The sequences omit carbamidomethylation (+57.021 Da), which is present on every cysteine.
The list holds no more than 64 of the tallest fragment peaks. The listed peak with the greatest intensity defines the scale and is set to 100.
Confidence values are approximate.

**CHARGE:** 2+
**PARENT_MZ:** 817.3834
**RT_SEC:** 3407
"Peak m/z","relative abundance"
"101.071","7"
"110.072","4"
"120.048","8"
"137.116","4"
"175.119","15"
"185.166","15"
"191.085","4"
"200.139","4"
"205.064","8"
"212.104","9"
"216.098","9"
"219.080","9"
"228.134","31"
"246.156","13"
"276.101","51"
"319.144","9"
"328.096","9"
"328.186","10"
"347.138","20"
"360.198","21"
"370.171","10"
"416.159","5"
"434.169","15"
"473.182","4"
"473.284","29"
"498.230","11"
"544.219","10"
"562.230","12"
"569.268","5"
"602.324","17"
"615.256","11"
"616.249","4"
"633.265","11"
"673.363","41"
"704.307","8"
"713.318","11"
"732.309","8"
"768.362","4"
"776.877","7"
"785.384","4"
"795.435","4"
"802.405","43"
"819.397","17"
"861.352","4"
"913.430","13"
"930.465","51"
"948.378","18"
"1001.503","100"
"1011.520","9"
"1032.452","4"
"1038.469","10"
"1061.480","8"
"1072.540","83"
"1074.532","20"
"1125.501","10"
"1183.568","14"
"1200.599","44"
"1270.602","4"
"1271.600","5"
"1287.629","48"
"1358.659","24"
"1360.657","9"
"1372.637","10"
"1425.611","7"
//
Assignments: 175.119 [y1] | 246.156 [y2] | 360.198 [y3] | 473.284 [y4] | 602.324 [y5] | 673.363 [y6] | 802.405 [y7] | 930.465 [y8] | 1001.503 [y9] | 1072.540 [y10] | 1200.599 [y11] | 1287.629 [y12] | 1358.659 [y13] | 276.101 [b3] | 347.138 [b4] | 434.169 [b5] | 562.230 [b6] | 633.265 [b7] | 704.307 [b8] | 1032.452 [b11] | 785.384 [y7-NH3] | 913.430 [y8-NH3] | 1183.568 [y11-NH3] | 1270.602 [y12-NH3] | 212.104 [b3-CH4SO] | 370.171 [b5-CH4SO] | 416.159 [b5-H2O] | 498.230 [b6-CH4SO] | 544.219 [b6-H2O] | 569.268 [b7-CH4SO] | 615.256 [b7-H2O] | 768.362 [b9-CH4SO] | 101.071 [a2] | 319.144 [a4] | 191.085 [int. M(+15.99)A-CO] | 200.139 [int. IN-CO] | 205.064 [int. GM(+15.99)] | 216.098 [int. SQ] | 219.080 [int. M(+15.99)A] | 228.134 [int. IN] | 1271.600 [y12-NH3+i]
Peptide call: AGM(+15.99)ASQAAQEAEINAR [secure, 99%]
Mass error: -0.2 ppm; From protein: Laminin subunit gamma-1 (LAMC1, P11047); Position in protein: 1489-1504; Neutral mass: 1632.752 Da; Residues the ladder does not order: A1-M3

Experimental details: Sample organism: Homo sapiens. Conditions of this sample: material: cultured cells; method: SILAC triplex (light, medium, heavy), Q Exactive HCD DDA; mixed cell types: embryonic stem cells, embryonic stem cell-derived MSC, bone marrow-derived MSC; extract: chromatin-bound protein fraction; fraction: 2. Acquired with HCD fragmentation.